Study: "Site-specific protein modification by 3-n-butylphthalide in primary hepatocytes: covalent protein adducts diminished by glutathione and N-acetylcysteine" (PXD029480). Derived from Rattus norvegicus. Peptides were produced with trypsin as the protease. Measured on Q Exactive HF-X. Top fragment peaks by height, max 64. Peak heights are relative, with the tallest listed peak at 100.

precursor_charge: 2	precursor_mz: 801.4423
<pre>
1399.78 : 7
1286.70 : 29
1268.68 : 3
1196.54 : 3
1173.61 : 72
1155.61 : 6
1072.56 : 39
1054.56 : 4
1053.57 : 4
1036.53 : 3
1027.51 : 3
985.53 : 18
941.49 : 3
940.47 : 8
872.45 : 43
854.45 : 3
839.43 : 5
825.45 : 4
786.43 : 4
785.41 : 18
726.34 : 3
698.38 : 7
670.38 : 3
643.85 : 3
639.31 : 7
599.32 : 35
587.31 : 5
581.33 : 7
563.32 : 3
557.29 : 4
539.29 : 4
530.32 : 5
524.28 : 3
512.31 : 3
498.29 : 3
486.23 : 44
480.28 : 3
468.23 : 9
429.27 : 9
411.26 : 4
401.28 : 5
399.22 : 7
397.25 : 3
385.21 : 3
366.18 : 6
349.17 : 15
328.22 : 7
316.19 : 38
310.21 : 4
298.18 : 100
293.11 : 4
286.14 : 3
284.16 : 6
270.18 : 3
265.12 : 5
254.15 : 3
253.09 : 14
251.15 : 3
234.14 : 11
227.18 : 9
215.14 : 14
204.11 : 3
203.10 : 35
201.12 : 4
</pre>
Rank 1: TTIITSLSSVLHDSK - 99%
PTMs: none; Formula: C69H120N18O25; Calculated monoisotopic mass: 1600.8672 Da; Matched intensity: 77%; Neutral mass: 1600.870 Da; Cleavage: one end was not made by the enzyme; Stretches of unproven order: D13-K15
Explained peaks:
ion	m/z
b2	203.10
int TI	215.14
int LH	251.15
b3-H2O	298.18
int TII-H2O	310.21
b3	316.19
int TII	328.22
y3	349.17
b4-H2O	411.26
b4	429.27
y4	486.23
b5-H2O	512.31
b5	530.32
y11++	587.31
y5	599.32
y12++	643.85
y6	698.38
y7	785.41
y8-H2O	854.45
y8	872.45
y9	985.53
y10-H2O	1054.56
y10	1072.56
y11-H2O	1155.61
y11	1173.61
y12-H2O	1268.68
y12	1286.70
y13	1399.78